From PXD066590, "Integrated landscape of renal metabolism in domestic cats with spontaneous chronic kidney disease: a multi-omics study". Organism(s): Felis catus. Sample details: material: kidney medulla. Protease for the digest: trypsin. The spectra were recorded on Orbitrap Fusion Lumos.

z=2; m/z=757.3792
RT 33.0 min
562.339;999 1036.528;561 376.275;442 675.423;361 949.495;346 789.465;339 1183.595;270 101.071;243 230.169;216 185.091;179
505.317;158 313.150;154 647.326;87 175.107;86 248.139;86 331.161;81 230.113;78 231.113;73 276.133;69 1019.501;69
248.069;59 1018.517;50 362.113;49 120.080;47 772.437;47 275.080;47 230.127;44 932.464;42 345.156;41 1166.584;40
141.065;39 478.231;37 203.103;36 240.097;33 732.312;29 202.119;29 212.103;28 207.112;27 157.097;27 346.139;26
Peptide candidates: {"TTQFSC[Carbamidomethyl]NLGEK[TMT6plex]": "99%"}
Elemental formula: C61[13C]4H105N16[15N]O22S; Theoretical neutral mass: 1512.7445 Da; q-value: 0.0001; Precursor neutral mass: 1512.744 Da; Order taken from the database: none
Peak identities: 101.071 = imm(Q) | 120.080 = imm(F) | 175.107 = a2 | 185.091 = b2-H2O | 202.119 = TQ-CO internal | 203.103 = b2 | 212.103 = TQ-H2O internal | 230.113 = TQ internal | 230.169 = whole tag | 248.069 = SC[Carbamidomethyl] internal | 248.139 = QF-CO internal | 275.080 = C[Carbamidomethyl]N internal | 276.133 = QF internal | 313.150 = b3-H2O | 331.161 = b3 | 362.113 = SC[Carbamidomethyl]N internal | 376.275 = y1 | 478.231 = b4 | 505.317 = y2 | 562.339 = y3 | 647.326 = y9-H2O^2 | 675.423 = y4 | 772.437 = y5-NH3 | 789.465 = y5 | 932.464 = y6-NH3 | 949.495 = y6 | 1018.517 = y7-H2O | 1019.501 = y7-NH3 | 1036.528 = y7 | 1183.595 = y8